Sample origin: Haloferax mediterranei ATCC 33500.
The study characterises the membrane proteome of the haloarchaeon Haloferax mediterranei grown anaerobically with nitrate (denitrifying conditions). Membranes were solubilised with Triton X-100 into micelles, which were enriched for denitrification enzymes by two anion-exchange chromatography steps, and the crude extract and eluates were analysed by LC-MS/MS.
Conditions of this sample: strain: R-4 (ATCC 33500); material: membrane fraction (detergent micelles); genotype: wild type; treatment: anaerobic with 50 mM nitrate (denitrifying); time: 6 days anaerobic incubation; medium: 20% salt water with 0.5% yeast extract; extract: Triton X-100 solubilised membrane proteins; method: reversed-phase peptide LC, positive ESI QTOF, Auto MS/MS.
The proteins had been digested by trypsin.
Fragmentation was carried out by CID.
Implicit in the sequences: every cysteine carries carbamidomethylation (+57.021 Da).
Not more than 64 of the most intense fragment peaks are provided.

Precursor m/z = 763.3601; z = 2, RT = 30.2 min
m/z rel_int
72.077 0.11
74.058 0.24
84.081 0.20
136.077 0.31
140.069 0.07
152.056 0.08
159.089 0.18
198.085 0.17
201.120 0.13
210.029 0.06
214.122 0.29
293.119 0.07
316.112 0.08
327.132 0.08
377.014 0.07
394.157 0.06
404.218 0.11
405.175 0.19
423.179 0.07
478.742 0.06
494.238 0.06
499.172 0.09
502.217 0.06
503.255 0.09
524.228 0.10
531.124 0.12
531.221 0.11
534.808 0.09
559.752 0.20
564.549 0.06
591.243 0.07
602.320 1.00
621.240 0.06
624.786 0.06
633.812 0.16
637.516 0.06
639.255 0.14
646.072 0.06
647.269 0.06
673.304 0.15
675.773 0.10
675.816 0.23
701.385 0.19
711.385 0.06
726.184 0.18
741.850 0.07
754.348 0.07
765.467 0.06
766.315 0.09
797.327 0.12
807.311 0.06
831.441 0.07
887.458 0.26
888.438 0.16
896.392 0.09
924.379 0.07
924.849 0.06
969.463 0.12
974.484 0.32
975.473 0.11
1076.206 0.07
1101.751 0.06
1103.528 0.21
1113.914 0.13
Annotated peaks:
y4	404.22
y6 +PT	602.32
y7 +V	701.39
y9 +GE	887.46
y10 +S	974.48
y11 +E	1103.53
y12^2+ +Y	633.81
b4	423.18
b6 +ES	639.26
b9 +GEV	924.38
y10-18^2+	478.74
y12-18^2+	624.79
y13-17^2+	675.82
b4-18	405.18
b6-18	621.24
b8-18	807.31
a9	896.39
p-18^2+	754.35
internal TYE	394.16
imm. V	72.08
imm. T	74.06
imm. Y	136.08
Best hit: SATYESGEVPTGTAR
ID confidence: confident, 99%
Modifications: none; Formula: C63H100N18O26; Mass error: +0.0 ppm; Share of listed intensity explained: 48%; Backbone bonds with an ion: 7 of 14; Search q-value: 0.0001; From protein: NADH dehydrogenase (nuoA, I3R384); Observed mass: 1524.706 Da